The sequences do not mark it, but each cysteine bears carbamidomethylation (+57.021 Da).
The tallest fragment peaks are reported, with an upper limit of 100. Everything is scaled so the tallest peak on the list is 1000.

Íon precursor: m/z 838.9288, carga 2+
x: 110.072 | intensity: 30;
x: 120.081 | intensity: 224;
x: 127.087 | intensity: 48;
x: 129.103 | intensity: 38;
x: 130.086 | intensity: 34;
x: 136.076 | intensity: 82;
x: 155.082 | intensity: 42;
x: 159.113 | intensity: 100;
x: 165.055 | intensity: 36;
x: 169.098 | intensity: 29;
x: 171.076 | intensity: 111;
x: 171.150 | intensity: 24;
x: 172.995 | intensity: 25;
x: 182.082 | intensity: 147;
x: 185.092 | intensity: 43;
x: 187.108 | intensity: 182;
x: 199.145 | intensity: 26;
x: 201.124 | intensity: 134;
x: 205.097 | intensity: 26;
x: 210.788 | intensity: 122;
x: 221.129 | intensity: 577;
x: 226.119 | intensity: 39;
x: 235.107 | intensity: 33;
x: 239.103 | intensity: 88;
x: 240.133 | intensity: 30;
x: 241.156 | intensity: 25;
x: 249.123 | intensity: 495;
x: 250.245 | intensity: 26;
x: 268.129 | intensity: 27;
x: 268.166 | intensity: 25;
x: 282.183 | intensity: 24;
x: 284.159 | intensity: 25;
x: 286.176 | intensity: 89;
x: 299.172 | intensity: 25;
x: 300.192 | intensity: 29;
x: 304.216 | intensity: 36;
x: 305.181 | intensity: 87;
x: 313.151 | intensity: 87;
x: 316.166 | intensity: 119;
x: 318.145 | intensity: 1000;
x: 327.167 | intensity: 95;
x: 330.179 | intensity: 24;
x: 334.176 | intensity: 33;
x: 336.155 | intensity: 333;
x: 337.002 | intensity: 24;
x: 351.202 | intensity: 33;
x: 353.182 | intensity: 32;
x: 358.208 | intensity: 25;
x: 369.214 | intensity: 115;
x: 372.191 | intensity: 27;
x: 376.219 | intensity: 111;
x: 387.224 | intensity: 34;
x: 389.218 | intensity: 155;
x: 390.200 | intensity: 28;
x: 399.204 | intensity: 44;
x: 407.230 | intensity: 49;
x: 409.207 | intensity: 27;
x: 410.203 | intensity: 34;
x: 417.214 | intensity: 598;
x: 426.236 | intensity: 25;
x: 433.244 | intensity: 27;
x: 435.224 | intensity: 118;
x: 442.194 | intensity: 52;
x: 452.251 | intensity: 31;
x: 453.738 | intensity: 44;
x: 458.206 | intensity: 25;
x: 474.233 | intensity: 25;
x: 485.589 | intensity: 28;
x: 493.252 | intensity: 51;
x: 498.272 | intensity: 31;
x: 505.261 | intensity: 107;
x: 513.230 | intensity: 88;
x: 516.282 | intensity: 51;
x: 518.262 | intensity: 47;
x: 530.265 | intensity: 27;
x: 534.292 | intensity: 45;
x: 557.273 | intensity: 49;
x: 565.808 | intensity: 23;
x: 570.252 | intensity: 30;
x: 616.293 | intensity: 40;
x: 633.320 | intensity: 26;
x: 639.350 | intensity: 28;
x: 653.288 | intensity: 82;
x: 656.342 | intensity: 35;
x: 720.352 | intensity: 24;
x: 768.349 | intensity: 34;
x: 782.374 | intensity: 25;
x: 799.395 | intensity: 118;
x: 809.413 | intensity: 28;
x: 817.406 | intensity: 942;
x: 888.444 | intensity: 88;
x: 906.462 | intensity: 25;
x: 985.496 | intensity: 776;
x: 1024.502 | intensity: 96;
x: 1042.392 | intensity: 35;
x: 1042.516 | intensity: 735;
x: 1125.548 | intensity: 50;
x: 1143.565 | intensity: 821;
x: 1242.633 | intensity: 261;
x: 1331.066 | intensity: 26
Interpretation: TFSVVTGPAPSQEAGTK
Posterior probability: 0.99
Alternatives: none
Theoretical neutral mass: 1675.8417 Da
Explained intensity: 82%
Bonds covered: 13 of 16
Protein: Protein-glutamine gamma-glutamyltransferase 2 (TGM2, P21980)
Protein positions: 58-74
Cleavage: one end was not made by the enzyme
Order taken from the database: T1-F2, G15-K17
Matched peaks: immonium F (120.081); internal GP-CO (127.087); y1-H2O (129.103); y1-NH3 (130.086); internal GP (155.082); internal SV-CO (159.113); internal PA (169.098); internal VV-CO (171.150); internal PS (185.092); internal SV (187.108); internal VV (199.145); internal VT (201.124); a2 (221.129); internal GPA (226.119); internal FS (235.107); b2 (249.123); internal SVV-H2O (268.166); internal VVT-H2O (282.183); internal SVV (286.176); internal VVT (300.192); y3 (305.181); internal PSQ (313.151); internal FSV-H2O (316.166); b3-H2O (318.145); internal TGPA (327.167); internal FSV (334.176); b3 (336.155); internal PAPS (353.182); y4-H2O (358.208); y4 (376.219); internal SVVT (387.224); a4 (407.230); y8^2 (409.207); b4-H2O (417.214); internal FSVV (433.244); b4 (435.224); internal PSQE (442.194); y10^2 (493.252); y5 (505.261); internal PSQEA (513.230); b5-H2O (516.282); b5 (534.292); internal PSQEAG (570.252); y6-NH3 (616.293); y6 (633.320); y7 (720.352); y8-H2O (799.395); y8 (817.406); y9 (888.444); y10 (985.496); y11-H2O (1024.502); y11 (1042.516); y12-H2O (1125.548); y12 (1143.565); y13 (1242.633)

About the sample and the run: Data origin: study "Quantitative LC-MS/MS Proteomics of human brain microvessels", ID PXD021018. Sampled organism(s): Homo sapiens. Sample details: material: brain microvessels; extract: tryptic peptides (FASP). Cleaved with trypsin. Which instrument and fragmentation? Q Exactive HF and HCD.